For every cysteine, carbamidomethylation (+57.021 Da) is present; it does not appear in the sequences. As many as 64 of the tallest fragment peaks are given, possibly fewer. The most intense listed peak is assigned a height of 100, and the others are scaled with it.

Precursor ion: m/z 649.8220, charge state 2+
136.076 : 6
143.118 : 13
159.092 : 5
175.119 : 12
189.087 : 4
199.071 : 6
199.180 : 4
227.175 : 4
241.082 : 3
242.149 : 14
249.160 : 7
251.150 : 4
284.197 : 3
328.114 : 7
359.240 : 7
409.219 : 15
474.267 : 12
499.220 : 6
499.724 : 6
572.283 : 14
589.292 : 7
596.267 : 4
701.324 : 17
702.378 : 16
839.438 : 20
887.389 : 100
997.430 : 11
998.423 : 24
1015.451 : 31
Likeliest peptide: GLIQGEEYSFR
Confidence in the match: very high, 99%
Molecular formula: C58H87N15O19
Matched intensity: 74%
Bonds covered: 6 of 10
From protein: Titin (Ttn, A2ASS6)
Position in protein: 23899-23909
Neutral mass: 1297.629 Da
Peptide ends: one end was not made by the enzyme
Fragment matches: {"Y immonium": 136.076, "a2": 143.118, "y1": 175.119, "int LI-CO": 199.180, "int LI": 227.175, "int IQ": 242.149, "b3": 284.197, "y3": 409.219, "y8-H2O^2+": 499.220, "y8-H2O^2+ 13C": 499.724, "y4": 572.283, "y5": 701.324, "y7": 887.389, "y8-H2O": 997.430, "y8-NH3": 998.423, "y8": 1015.451}

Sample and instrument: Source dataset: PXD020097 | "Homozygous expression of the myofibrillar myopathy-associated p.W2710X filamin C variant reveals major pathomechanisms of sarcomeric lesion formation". The biological material was derived from Mus musculus. Conditions of this sample: material: soleus muscle fiber sarcoplasm, laser-microdissected; extract: tryptic digest. Proteolytic enzyme: trypsin. Run on Q Exactive.